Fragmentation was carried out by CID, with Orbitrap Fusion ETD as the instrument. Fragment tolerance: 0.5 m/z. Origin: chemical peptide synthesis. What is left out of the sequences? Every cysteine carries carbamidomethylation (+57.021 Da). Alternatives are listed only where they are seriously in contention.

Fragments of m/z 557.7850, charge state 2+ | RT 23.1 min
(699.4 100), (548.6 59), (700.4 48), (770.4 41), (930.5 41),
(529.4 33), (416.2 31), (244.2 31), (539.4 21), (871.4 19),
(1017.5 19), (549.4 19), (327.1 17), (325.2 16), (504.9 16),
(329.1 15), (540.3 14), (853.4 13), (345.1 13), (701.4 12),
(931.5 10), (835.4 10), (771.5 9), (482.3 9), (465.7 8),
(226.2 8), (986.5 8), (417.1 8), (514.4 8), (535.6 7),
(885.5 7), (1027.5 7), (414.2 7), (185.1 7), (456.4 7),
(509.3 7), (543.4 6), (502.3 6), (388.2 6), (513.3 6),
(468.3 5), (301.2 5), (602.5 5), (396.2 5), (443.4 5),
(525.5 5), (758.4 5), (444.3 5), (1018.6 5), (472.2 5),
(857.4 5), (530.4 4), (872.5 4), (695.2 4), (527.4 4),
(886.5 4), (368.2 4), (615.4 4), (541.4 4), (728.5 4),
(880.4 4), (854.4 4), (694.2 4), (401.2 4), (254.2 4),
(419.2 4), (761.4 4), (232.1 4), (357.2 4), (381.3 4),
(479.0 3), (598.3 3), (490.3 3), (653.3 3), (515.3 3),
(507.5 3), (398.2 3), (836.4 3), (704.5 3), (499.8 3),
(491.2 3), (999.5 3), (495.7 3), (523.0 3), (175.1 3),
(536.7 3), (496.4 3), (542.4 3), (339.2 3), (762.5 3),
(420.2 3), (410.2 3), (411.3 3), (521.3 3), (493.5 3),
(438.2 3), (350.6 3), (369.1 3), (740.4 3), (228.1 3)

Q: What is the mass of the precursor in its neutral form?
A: 1113.555 Da, found by subtracting 1.00728 from the m/z and multiplying the difference by 2.

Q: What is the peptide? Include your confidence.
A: PSCAPSASIPK - very strong, 99%

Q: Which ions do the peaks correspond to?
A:
699.4 → y7
548.6 → parent-H2O^2+
700.4 → y7 isotope
770.4 → y8
930.5 → y9
416.2 → b4
244.2 → y2
871.4 → b9
1017.5 → y10
327.1 → b3-H2O
853.4 → b9-H2O
345.1 → b3
931.5 → y9 isotope
771.5 → y8 isotope
465.7 → y9^2+
226.2 → y2-H2O
417.1 → b4 isotope
185.1 → b2
388.2 → a4
513.3 → b5
444.3 → y4
1018.6 → y10 isotope
872.5 → b9 isotope
854.4 → b9-H2O isotope
357.2 → y3
653.3 → b7-H2O
398.2 → b4-H2O
999.5 → y10-H2O
339.2 → y3-H2O
740.4 → b8-H2O